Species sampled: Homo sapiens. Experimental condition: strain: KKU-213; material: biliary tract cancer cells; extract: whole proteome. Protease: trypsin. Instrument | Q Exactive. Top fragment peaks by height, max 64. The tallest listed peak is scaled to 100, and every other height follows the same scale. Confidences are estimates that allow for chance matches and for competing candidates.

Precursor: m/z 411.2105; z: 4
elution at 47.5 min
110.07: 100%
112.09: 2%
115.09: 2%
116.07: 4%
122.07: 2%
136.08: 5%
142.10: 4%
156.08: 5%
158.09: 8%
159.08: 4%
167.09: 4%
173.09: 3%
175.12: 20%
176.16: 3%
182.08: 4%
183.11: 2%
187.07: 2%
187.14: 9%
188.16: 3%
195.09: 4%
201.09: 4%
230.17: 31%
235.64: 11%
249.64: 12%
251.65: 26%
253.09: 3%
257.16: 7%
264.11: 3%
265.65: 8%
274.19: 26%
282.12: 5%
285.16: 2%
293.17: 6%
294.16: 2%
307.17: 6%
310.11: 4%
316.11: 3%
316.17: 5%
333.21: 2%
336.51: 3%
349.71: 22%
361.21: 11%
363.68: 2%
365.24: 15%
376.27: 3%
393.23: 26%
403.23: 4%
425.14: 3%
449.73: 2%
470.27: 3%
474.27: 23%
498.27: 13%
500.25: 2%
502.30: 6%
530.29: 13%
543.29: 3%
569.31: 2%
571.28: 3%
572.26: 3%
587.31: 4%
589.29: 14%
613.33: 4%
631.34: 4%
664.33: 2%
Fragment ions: 110.07 -> H immonium | 230.17 -> whole tag | 274.19 -> y2 | 393.23 -> b1 | 474.27 -> y4 | 175.12 -> y1 | 365.24 -> a1 | 589.29 -> y5 | 530.29 -> b2 | 158.09 -> y1-NH3 | 265.65 -> b2++ | 257.16 -> y2-NH3 | 502.30 -> a2 | 307.17 -> b3-H2O++ | 316.17 -> b3++ | 136.08 -> Y immonium | 310.11 -> N[Deamidated]GH internal | 403.23 -> y3 | 631.34 -> b3 | 167.09 -> GH-CO internal | 159.08 -> N[Deamidated]A-CO internal | 195.09 -> GH internal | 201.09 -> AE internal | 613.33 -> b3-H2O | 425.14 -> N[Deamidated]GHN[Deamidated] internal | 316.11 -> N[Deamidated]AE internal | 173.09 -> AE-CO internal | 571.28 -> y5-H2O | 572.26 -> y5-NH3 | 253.09 -> HN[Deamidated] internal | 187.07 -> N[Deamidated]A internal | 363.68 -> y6++ | 449.73 -> b6-H2O++ | 112.09 -> R-NH3 immonium
Leading candidate: [TMT6plex]-YHTIN[Deamidated]GHN[Deamidated]AEVR, 95%
Mods: a TMT 6/10/11-plex tag on the N-terminus, deamidation on N5 and deamidation on N8; Elemental formula: C68[13C]4H109N20[15N]O23; Mass error: +1.2 ppm; Intensity explained: 68%; Bond coverage: 9 of 11; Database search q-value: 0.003; From protein: Heterogeneous nuclear ribonucleoproteins A2/B1 (HNRNPA2B1, P22626); Protein positions: 174-185; Observed mass: 1640.813 Da; Order not fixed by the main ion series: I4-G6